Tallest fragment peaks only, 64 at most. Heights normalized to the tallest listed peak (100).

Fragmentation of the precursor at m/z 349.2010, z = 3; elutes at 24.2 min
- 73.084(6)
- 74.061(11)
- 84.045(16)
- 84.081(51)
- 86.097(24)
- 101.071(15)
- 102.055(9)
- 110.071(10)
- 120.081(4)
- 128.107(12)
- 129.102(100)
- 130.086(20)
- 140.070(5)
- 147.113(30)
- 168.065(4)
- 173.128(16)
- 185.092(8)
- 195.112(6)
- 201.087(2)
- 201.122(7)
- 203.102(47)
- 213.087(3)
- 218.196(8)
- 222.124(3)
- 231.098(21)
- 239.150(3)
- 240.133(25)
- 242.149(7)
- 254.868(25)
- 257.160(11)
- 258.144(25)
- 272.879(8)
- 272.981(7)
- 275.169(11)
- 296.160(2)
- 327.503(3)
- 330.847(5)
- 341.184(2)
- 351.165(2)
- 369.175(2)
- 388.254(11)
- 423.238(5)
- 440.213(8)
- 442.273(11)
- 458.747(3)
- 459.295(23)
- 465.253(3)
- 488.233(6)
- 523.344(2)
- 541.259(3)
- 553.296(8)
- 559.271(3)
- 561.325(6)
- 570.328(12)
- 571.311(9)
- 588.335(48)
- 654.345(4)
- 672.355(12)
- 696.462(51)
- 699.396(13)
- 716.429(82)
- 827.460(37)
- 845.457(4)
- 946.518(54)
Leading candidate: VTEKEALQK, firm
Precursor error: -0.3 ppm
Intensity explained: 75%
Cleavages seen: 8 of 8
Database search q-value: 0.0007
Source protein: Golgin subfamily A member 4 (GOLGA4, Q13439)
Position in protein: 1317-1325
Organism: Homo sapiens
Residues whose order the peaks leave open: none
Fragment matches:
147.113 → y1
74.061 → y1++
275.169 → y2
388.254 → y3
459.295 → y4
588.335 → y5
716.429 → y6
845.457 → y7
423.238 → y7++
946.518 → y8
201.122 → b2
129.102 → y1-H2O
130.086 → y1-NH3
257.160 → y2-H2O
258.144 → y2-NH3
442.273 → y4-NH3
570.328 → y5-H2O
571.311 → y5-NH3
699.396 → y6-NH3
827.460 → y7-H2O
465.253 → y8-NH3++
173.128 → a2
201.087 → int. EA
203.102 → int. TE-CO
213.087 → int. TE-H2O
231.098 → int. TE
242.149 → int. LQ
488.233 → int. TEKE
84.045 → imm E-H2O
84.081 → imm K-NH3
86.097 → imm L/I
101.071 → imm Q
102.055 → imm E

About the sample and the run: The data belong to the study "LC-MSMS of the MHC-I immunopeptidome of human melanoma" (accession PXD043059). The sample under study is from Homo sapiens. Sample details: extract: MHC class I immunoprecipitated peptides. The peptides were not produced by a protease digestion step. The instrument in this experiment was orbitrap.